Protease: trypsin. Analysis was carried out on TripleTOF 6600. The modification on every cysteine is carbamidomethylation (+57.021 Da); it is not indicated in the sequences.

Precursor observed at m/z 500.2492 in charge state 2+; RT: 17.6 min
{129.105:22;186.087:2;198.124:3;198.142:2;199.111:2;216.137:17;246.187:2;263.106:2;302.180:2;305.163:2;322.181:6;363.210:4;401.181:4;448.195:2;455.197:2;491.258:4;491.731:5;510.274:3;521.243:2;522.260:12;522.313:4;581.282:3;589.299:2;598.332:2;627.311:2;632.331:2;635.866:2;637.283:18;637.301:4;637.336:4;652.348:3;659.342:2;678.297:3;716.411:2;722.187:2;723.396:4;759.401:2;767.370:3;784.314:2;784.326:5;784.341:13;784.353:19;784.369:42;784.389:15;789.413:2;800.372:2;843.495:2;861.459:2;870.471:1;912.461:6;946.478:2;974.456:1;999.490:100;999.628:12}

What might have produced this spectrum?
SKFDAEFR (confidence 98%)

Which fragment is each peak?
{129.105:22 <?>;186.087:2 <?>;198.124:3 <b2-H2O>;198.142:2 <?>;199.111:2 <b2-NH3>;216.137:17 <b2>;246.187:2 <?>;263.106:2 <?>;302.180:2 <?>;305.163:2 <y2-NH3>;322.181:6 <y2>;363.210:4 <?>;401.181:4 <?>;448.195:2 <?>;455.197:2 <?>;491.258:4 <?>;491.731:5 <prec-NH3²⁺>;510.274:3 <?>;521.243:2 <?>;522.260:12 <y4>;522.313:4 <?>;581.282:3 <?>;589.299:2 <?>;598.332:2 <?>;627.311:2 <?>;632.331:2 <?>;635.866:2 <?>;637.283:18 <?>;637.301:4 <y5>;637.336:4 <?>;652.348:3 <?>;659.342:2 <?>;678.297:3 <b6>;716.411:2 <?>;722.187:2 <?>;723.396:4 <?>;759.401:2 <?>;767.370:3 <?>;784.314:2 <?>;784.326:5 <?>;784.341:13 <?>;784.353:19 <?>;784.369:42 <y6>;784.389:15 <?>;789.413:2 <?>;800.372:2 <?>;843.495:2 <?>;861.459:2 <?>;870.471:1 <?>;912.461:6 <y7>;946.478:2 <?>;974.456:1 <?>;999.490:100 <prec>;999.628:12 <?>}

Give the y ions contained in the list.
y2, y4, y5, y6 and y7.

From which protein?
PDZ/DHR/GLGF domain protein (T265_10653, A0A074ZCH6), residues 11 to 18.

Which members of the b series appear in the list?
b2 and b6.